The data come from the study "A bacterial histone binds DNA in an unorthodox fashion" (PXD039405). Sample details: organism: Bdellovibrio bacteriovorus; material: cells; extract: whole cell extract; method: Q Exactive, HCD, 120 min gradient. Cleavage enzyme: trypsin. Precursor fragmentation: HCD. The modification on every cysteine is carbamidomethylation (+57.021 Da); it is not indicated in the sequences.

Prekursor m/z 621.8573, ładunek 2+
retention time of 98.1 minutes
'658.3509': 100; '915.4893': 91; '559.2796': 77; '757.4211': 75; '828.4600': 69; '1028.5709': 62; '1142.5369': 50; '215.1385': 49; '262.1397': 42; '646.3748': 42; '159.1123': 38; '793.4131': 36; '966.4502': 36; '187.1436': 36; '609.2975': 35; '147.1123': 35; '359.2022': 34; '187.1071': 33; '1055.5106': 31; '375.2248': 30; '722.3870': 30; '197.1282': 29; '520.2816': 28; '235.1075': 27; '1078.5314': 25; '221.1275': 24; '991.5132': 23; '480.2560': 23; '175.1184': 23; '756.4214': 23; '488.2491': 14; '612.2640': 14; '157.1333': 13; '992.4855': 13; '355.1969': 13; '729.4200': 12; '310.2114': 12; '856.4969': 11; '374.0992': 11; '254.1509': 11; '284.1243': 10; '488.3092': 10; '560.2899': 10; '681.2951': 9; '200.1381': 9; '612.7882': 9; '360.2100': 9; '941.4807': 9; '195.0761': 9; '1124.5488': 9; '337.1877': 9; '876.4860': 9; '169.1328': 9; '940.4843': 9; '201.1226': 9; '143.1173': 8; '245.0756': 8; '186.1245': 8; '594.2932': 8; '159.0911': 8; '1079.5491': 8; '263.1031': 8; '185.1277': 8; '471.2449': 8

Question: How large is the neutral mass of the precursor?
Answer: (m/z − 1.00728) × 2 = 1241.700 Da.

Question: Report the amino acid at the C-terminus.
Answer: Arginine (R)

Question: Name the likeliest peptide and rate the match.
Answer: LTLSAVVAESPR, probability 0.99

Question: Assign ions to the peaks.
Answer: y6 (658.35), y9 (915.49), y5 (559.28), y7 (757.42), y8 (828.46), y10 (1028.57), b2 (215.14), a2 (187.14), y3 (359.20), b2-H2O (197.13), y1 (175.12), y4 (488.25), b3-H2O (310.21), internal LS (201.12)
Probable second peptide in the scan: VSDFM(+15.99)SALLDK [z=2] - y1 (147.11), b2 (187.11), y2 (262.14), y3 (375.22), y4 (488.31), y6 (646.37), y7 (793.41), y8 (940.48), y9 (1055.51), y10 (1142.54)